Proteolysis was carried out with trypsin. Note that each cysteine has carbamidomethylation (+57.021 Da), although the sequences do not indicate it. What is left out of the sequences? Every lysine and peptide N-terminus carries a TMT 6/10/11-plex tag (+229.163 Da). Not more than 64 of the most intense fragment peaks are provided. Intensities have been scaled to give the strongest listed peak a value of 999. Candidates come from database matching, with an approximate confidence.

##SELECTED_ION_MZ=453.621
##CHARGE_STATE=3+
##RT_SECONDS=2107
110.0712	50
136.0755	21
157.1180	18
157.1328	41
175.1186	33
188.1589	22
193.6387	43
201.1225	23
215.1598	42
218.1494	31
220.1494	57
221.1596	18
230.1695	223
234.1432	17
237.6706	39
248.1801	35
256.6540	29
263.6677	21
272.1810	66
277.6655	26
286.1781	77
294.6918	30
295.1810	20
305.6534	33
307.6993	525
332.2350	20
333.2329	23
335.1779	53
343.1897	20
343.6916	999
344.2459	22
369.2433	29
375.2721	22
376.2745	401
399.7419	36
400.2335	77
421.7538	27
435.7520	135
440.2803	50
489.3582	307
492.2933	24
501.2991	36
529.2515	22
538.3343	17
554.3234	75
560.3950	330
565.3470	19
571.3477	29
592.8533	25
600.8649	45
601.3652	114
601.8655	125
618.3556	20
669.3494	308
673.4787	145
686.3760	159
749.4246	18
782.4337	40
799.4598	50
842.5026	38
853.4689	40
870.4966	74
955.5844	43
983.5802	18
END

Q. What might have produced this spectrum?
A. RANDIALK, 0.99

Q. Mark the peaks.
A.
343.6916 b4^2
376.2745 y1
560.3950 y3
669.3494 b4-NH3
489.3582 y2
230.1695 whole tag
686.3760 b4
673.4787 y4
435.7520 b6^2
400.2335 b5^2
286.1781 b3^2
554.3234 b3-NH3
870.4966 b6
220.1494 b2-H2O^2
335.1779 b4-NH3^2
440.2803 b2-NH3
799.4598 b5
193.6387 b1^2
955.5844 a7
853.4689 b6-NH3
782.4337 b5-NH3
842.5026 a6
571.3477 b3
277.6655 b3-NH3^2
492.2933 b7^2
983.5802 b7

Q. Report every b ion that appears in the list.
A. b1, b3, b4, b5, b6 and b7.